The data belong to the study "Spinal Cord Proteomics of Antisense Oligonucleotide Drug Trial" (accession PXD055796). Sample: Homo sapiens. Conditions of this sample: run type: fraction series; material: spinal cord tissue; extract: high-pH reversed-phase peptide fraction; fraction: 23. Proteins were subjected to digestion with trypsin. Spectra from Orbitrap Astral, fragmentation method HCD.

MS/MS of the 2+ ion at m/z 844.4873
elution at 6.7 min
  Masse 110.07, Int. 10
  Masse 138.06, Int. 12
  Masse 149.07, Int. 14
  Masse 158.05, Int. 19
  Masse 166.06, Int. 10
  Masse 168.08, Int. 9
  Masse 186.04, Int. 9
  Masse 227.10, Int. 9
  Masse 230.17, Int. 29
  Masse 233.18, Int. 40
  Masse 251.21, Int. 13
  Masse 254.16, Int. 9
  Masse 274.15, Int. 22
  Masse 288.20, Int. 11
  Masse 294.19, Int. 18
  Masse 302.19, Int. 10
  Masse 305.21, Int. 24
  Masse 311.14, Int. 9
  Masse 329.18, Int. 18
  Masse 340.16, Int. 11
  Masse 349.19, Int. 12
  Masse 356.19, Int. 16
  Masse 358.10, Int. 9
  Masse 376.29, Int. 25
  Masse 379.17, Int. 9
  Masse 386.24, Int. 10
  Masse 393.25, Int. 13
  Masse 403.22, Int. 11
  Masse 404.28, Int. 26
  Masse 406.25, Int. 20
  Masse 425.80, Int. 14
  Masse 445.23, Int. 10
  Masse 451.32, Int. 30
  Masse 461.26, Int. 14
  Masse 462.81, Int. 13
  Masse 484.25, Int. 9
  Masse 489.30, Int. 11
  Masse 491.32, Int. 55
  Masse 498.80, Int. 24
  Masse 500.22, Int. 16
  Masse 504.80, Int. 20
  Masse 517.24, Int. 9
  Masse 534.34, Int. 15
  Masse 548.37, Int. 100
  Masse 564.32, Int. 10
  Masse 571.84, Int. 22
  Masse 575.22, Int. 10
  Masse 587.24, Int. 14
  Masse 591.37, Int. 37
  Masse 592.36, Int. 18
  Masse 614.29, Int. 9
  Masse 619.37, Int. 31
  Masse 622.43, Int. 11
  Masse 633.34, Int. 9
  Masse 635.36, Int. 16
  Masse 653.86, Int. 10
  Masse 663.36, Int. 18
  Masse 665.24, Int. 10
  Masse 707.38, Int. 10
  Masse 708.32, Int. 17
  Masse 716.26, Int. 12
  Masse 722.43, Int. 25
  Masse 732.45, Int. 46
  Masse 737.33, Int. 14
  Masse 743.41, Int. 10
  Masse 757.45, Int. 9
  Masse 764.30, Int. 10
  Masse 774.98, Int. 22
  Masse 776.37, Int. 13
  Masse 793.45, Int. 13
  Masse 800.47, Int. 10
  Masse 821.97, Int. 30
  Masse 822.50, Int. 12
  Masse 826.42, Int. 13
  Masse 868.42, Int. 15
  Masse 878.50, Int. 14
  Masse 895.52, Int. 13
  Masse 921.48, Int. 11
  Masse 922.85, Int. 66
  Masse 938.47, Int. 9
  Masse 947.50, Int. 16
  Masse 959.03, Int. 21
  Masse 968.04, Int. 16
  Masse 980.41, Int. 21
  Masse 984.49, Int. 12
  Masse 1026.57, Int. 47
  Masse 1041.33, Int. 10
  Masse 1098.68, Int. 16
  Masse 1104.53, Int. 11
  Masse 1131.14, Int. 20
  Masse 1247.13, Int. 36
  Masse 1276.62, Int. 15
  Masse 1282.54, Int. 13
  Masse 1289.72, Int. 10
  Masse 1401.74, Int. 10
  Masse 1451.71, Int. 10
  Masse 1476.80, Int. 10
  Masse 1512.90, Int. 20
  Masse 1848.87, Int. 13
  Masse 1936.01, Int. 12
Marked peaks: 548.37: y2; 491.32: b2; 1026.57: b6; 732.45: b4; 591.37: a3; 619.37: b3; 451.32: y1; 404.28: b1; 376.29: a1; 305.21: cleaved tag; 329.18: int SQL; 878.50: b5-NH3; 793.45: y4; 895.52: b5
Possible identities:
1. [+304.2071]-VSQLYMNPK[+304.2071], probability 0.99
Calculated monoisotopic mass: 1686.9624 Da
Error: -1.4 ppm
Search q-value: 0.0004
Protein match: Glycogen phosphorylase, liver form (PYGL, P06737)
Protein positions: 788-796
Protein's organism: Homo sapiens
Residues whose order the peaks leave open: none